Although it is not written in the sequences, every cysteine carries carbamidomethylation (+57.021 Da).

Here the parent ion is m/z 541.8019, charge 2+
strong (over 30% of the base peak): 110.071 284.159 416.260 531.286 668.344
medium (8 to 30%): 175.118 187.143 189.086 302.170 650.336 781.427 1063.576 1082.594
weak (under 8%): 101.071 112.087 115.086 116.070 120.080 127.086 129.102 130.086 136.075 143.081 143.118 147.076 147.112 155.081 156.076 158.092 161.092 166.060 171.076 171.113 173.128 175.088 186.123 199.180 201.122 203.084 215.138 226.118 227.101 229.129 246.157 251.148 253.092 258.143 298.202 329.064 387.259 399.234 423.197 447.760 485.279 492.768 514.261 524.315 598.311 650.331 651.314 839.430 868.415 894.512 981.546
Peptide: TSLIHDGLAR (confidence 99%)
Modified residues: none
Molecular formula: C46H79N15O15
Share of listed intensity explained: 77%
Backbone bonds with an ion: 8 of 9
Order not fixed by the main ion series: G7-L8
Annotated peaks:
imm H: 110.071
imm R-17: 112.087
internal GL-28: 143.118
y1-17: 158.092
a2: 161.092
b2-18: 171.076
internal GL: 171.113
internal SL-28: 173.128
y1: 175.118
b2: 189.086
internal SL: 201.122
y2-17: 229.129
y2: 246.157
internal IH: 251.148
internal HD: 253.092
b3-18: 284.159
b3: 302.170
y4-17: 399.234
y4: 416.260
internal IHDG: 423.197
y8^2: 447.760
y5-17: 514.261
y5: 531.286
y6-18: 650.336
y6-17: 651.314
y6: 668.344
y7: 781.427
y8: 894.512
y9: 981.546
precursor: 1082.594

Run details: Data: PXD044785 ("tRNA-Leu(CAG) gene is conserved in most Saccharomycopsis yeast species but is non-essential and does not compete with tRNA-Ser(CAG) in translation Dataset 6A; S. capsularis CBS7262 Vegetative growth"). The specimen is from Saccharomycopsis capsularis. Cells scraped from YPD agar; Preomics iST lysis, LysC/trypsin digestion, optional iST column fractionation; C18 nanoLC (60 min for fractions, 180 min for whole lysate) on Q Exactive, DDA top-12 HCD. Conditions of this sample: strain: CBS7262; material: cells; time: vegetative growth, 3 days; medium: YPD agar. Proteins were cut into peptides with trypsin. The mass spectrometer was Q Exactive. Fragment peaks have been charge-reduced to 1+ wherever their charge could be determined.